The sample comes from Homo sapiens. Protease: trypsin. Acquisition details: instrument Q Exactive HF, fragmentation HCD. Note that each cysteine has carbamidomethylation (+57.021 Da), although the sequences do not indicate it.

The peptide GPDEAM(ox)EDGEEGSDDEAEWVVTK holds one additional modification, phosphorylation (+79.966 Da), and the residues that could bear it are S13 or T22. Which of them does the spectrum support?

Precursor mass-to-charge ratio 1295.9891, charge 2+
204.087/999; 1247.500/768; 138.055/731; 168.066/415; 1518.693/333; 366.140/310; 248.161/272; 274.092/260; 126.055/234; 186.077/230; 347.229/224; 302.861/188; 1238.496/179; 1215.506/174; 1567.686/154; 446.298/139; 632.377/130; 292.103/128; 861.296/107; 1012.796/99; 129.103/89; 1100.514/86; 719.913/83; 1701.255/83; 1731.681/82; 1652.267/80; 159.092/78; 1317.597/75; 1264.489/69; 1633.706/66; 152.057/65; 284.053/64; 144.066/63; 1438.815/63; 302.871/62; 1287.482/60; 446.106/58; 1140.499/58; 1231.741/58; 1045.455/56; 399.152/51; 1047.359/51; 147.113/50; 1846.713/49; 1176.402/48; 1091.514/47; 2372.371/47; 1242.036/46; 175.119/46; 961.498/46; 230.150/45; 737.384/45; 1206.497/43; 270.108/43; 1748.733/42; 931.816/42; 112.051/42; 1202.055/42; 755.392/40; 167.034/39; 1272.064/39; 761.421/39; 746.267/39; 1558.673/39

With the modification on S13 there is a fit to y(2) at 248.161, y(3) at 347.229 and y(4) at 446.298; with it on T22 there is not. So it is S13: GPDEAM(ox)EDGEEGS(ph)DDEAEWVVTK.

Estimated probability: 0.99
Interpreted peaks:
147.11	y(1)
248.16	y(2)
347.23	y(3)
446.30	y(4)
632.38	y(5)
761.42	y(6)
961.50	y(8)
270.11	b(3)
399.15	b(4)
746.27	b(7)
861.30	b(8)
1047.36	b(10)
1176.40	b(11)
129.10	y(1)-H2O
230.15	y(2)-H2O
1317.60	y(12)-H3PO4
1287.48	prec-NH3^2+
159.09	imm W